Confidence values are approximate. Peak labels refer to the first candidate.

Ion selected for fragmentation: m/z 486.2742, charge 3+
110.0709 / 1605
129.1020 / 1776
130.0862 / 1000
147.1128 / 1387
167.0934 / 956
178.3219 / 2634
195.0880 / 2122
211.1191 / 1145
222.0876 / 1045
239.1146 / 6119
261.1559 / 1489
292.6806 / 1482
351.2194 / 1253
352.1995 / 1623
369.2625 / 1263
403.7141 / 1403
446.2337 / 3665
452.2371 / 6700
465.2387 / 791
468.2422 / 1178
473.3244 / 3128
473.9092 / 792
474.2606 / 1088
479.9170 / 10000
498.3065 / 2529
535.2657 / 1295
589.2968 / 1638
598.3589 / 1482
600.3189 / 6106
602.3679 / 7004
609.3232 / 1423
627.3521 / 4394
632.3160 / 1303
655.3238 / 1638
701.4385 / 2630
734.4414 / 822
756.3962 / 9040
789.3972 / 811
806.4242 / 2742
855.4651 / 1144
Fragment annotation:
147.1128: y1 +K
473.3244: y4 +AVR
602.3679: y5 +E
701.4385: y6 +V
351.2194: y6++
369.2625: b3 +RVI
498.3065: b4 +E
627.3521: b5 +E
756.3962: b6 +E
855.4651: b7 +V
129.1020: y1-H2O
130.0862: y1-NH3
292.6806: y5-H2O++
Peptide call: RVIEEEVEAVRK (very high, 99%)
Modified residues: none | Elemental formula: C62H109N19O21 | Calculated mass: 1455.8045 Da | Backbone bonds with an ion: 7 of 11 | Stretches of unproven order: R1-I3, A9-R11

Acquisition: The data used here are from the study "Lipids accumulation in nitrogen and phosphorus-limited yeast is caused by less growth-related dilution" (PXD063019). The study covers Yarrowia lipolytica and Rhodotorula toruloides. The sample: strain: IFO0880; material: cells; method: label-free data-dependent acquisition, Orbitrap Fusion Lumos. Proteins were cut into peptides with trypsin. Spectra were acquired by HCD fragmentation.